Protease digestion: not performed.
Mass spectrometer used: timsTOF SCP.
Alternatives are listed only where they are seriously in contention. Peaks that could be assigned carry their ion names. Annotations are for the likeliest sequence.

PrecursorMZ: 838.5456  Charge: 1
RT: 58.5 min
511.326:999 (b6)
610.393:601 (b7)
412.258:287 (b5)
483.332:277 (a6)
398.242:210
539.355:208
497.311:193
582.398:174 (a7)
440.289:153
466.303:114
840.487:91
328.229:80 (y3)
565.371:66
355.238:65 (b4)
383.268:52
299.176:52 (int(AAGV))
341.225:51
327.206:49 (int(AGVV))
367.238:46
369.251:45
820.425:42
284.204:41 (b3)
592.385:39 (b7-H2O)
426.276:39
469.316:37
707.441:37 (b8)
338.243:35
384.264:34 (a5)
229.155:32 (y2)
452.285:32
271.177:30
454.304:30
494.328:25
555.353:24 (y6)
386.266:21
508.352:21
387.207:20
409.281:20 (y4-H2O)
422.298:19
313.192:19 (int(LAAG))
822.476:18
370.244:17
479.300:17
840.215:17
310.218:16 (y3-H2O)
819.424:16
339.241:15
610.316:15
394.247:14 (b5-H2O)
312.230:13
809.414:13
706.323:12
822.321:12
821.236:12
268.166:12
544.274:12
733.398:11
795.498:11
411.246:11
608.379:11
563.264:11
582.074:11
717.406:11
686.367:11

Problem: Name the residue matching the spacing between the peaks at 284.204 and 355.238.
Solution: Between the peaks lies a gap of 71.034, matching alanine (A), for which the residue mass is 71.037.

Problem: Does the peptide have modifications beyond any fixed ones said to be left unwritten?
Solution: Modifications to report: none.

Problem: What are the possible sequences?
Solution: {"VLAAGVVPL": "strong", "LVAQVVPI": "very weak"}